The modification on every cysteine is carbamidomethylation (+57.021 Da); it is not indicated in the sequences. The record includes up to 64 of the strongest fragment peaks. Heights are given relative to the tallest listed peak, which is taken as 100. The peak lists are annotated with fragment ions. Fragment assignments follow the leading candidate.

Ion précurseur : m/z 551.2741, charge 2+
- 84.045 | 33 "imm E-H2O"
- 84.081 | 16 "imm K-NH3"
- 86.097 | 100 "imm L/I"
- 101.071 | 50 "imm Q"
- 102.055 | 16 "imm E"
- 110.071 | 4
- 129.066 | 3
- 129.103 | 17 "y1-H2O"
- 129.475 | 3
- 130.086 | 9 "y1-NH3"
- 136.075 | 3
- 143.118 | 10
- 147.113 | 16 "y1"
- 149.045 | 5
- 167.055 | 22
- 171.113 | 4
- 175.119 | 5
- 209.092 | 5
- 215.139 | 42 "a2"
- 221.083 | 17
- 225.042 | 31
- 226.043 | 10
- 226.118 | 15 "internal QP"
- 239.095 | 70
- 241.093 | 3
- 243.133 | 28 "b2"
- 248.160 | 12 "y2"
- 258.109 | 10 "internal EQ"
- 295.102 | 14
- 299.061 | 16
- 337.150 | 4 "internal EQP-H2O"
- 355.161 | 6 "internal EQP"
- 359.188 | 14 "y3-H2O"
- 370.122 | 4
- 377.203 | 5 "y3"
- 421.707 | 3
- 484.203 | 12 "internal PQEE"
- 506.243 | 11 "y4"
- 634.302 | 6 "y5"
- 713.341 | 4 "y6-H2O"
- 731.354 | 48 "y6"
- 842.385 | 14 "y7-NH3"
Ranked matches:
1. IEQPQEETK (99%)
Calculated monoisotopic mass: 1100.5350 Da | Error: -1.2 ppm | Share of listed intensity explained: 68% | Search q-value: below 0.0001

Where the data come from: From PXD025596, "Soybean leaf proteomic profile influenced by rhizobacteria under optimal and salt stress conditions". Sample: Glycine max. Soybean seeds were inoculated with the rhizobacteria Rhizobium sp. SL42, Hydrogenophaga sp. SL48, or both, with or without Bradyrhizobium japonicum, and grown under optimal or 150 mM NaCl conditions. Leaf proteomes were compared between inoculated and control plants to study growth promotion and salt stress responses. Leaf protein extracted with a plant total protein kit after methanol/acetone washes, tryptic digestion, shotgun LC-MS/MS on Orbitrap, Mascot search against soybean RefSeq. Experimental condition: material: leaf; setting: growth chamber, vermiculite; time: 28 days after planting. Peptides were generated by digestion with trypsin. These spectra were measured on Q Exactive HF.